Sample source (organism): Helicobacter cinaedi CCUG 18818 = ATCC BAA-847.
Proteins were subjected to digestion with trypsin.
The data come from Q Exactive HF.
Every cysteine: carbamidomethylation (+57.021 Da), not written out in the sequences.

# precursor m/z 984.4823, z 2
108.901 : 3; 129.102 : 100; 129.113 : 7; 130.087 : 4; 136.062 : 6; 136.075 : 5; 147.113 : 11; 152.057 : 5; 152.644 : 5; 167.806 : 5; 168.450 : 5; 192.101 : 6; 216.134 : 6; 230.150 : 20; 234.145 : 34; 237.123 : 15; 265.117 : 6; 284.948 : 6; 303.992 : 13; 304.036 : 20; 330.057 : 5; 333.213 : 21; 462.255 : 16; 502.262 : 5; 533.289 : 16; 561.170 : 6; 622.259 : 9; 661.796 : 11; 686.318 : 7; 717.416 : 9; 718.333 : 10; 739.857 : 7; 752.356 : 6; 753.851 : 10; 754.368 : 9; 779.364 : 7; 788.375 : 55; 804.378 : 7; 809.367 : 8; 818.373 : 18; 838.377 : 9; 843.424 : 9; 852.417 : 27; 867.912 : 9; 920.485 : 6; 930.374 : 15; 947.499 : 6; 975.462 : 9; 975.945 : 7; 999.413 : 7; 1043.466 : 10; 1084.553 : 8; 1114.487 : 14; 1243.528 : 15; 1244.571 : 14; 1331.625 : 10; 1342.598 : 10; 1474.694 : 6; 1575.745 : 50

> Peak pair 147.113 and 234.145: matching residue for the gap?
The spacing of 87.032 matches serine (S), whose residue mass is 87.032.

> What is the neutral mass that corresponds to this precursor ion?
With 1.00728 as the proton mass, (m/z − 1.00728) × 2 = 1966.950 Da.

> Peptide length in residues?
It has 17 residues.

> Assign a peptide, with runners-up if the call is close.
YTKPFSCHTEALAEVSK
Estimated probability: 99%

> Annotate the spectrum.
147.113	y_1
234.145	y_2
333.213	y_3
462.255	y_4
533.289	y_5
717.416	y_7
947.499	y_9
1084.553	y_10
1244.571	y_11
1331.625	y_12
739.857	y_13++
1575.745	y_14
788.375	y_14++
852.417	y_15++
265.117	b_2
661.796	b_11++
718.333	b_12++
753.851	b_13++
818.373	b_14++
867.912	b_15++
129.102	y_1-H2O
130.087	y_1-NH3
216.134	y_2-H2O
779.364	y_14-H2O++
843.424	y_15-H2O++
809.367	b_14-H2O++
237.123	a_2
975.462	parent-H2O++
230.150	internal TK
136.075	Y immonium

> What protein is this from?
Adenine-specific DNA methylase (HCBAA847_0061, A0AAI8MLA1), residues 887 to 903; it is shared, with other genes numbering 1.

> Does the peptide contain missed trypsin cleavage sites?
None were missed.

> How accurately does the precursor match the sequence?
The error is +2.1 ppm, given a calculated m/z of 984.4802.

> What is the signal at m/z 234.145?
m/z 234.145 corresponds to y_2, i.e. the last 2 residues (SK), charge 1+.